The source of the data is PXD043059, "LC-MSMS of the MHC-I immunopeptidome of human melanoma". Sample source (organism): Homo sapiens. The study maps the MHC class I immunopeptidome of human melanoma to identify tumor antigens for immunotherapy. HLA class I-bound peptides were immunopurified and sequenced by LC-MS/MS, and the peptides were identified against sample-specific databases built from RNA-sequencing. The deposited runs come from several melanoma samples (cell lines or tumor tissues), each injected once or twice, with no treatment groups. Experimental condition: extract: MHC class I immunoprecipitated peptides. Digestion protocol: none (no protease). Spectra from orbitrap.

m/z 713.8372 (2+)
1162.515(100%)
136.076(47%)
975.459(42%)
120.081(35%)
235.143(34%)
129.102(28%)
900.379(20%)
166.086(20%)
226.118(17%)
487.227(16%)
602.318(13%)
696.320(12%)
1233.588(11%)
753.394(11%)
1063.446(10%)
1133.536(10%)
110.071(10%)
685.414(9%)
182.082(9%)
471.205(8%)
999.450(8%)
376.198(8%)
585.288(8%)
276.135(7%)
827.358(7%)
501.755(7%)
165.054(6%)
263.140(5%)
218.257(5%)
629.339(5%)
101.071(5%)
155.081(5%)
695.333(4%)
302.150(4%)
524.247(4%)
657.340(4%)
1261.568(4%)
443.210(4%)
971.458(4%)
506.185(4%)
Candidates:
- VYKEHFQDDVF: firm, 98%
Monoisotopic mass: 1425.6565 Da
Mass error: +2.4 ppm
Matched intensity: 52%
Species: Homo sapiens
Observed mass: 1425.660 Da
Residues the ladder does not order: V1-Y2, K3-H5, F6-D8
Assigned peaks:
- Q immonium, 101.071
- H immonium, 110.071
- F immonium, 120.081
- Y immonium, 136.076
- y1, 166.086
- a2, 235.143
- b2, 263.140
- int. FQ, 276.135
- int. FQDD, 506.185
- b8^2, 524.247
- a5, 629.339
- b5, 657.340
- b9, 1162.515
- a10, 1233.588
- b10, 1261.568